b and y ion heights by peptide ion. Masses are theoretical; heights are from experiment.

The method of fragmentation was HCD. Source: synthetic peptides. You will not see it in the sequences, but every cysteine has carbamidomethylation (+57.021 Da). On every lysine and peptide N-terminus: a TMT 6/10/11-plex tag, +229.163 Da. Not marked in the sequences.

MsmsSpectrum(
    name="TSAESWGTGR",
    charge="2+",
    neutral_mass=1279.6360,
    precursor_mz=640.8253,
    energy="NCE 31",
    mzs=np.array([175.119,232.140,331.218,390.210,418.250,489.287,576.289,618.330,663.321,705.362,792.363,891.441,948.462,950.433,1049.510,1106.532]),
    intensities=np.array([85,14,49,19,27,24,19,100,93,84,22,47,61,94,26,59]),
    ion=["y1","y2","b1","y4","b2","b3","y5","b4","y6","b5","y7","b6","b7","y9","b8","b9"]
)

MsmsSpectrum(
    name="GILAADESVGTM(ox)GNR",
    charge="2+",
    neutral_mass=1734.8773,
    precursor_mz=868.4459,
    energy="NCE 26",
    mzs=np.array([175.119,287.192,289.162,346.183,400.276,493.219,513.360,584.397,651.288,655.434,750.356,770.461,899.504,966.431,986.536,1081.458,1085.604,1142.625,1152.495,1223.532,1243.673,1336.616]),
    intensities=np.array([24,24,2,9,72,4,64,47,15,28,5,100,26,42,14,12,15,6,13,14,4,10]),
    ion=["y1","b1","y2","y3","b2","y4","b3","b4","y6","b5","y7","b6","b7","y9","b8","y10","b9","b10","y11","y12","b11","y13"]
)

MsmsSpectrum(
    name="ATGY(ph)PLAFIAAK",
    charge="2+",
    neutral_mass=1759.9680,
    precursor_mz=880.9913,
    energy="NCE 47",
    mzs=np.array([301.207,376.276,402.255,447.313,459.276,518.350,631.434,702.306,778.502,799.359,849.540,912.443,983.480,1059.676,1130.548]),
    intensities=np.array([95,69,57,48,100,47,20,66,12,4,7,14,10,5,3]),
    ion=["b1","y1","b2","y2","b3","y3","y4","b4","y5","b5","y6","b6","b7","y8","b8"]
)

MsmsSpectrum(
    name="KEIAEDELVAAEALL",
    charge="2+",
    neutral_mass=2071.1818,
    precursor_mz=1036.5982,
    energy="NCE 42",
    mzs=np.array([245.186,587.428,637.356,693.898,716.471,743.432,778.950,829.555,900.592,1029.635,1144.661,1273.704,1386.788]),
    intensities=np.array([2,4,100,46,5,12,4,3,2,2,7,7,2]),
    ion=["y2","b1","b7(2+)","b8(2+)","b2","b9(2+)","b10(2+)","b3","b4","b5","b6","b7","b8"]
)

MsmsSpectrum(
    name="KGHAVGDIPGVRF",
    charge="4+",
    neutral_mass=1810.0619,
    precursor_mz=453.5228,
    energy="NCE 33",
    mzs=np.array([261.174,284.853,288.169,317.876,336.883,375.226,391.258,421.256,426.776,476.311,478.277,504.821,562.335,575.330,618.877,688.414,860.462]),
    intensities=np.array([4,4,21,1,2,27,23,2,24,7,19,6,100,47,3,2,1]),
    ion=["b3(3+)","b4(3+)","y5(2+)","b5(3+)","b6(3+)","b7(3+)","b3(2+)","y3","b4(2+)","b5(2+)","y4","b6(2+)","b7(2+)","y5","b8(2+)","y6","y8"]
)